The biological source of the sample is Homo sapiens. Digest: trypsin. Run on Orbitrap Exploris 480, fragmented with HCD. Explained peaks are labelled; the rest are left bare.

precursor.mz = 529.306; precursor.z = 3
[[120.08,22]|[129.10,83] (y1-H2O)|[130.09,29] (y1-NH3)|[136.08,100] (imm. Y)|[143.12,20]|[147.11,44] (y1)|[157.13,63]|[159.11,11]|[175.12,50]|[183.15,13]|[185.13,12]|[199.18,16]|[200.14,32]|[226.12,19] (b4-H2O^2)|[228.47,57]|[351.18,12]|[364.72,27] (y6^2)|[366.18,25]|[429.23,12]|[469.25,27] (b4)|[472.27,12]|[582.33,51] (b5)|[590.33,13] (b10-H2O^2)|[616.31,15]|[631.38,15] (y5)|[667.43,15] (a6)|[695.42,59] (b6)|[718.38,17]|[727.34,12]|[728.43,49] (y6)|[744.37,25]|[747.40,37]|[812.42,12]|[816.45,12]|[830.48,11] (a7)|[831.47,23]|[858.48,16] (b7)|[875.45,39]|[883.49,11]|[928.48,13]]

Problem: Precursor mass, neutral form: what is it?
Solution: (m/z − 1.00728) × 3 = 1584.896 Da.

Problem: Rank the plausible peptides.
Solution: RPSQLLYPLENKK
Certainty: high, 99%

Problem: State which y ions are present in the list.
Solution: y1, y5 and y6.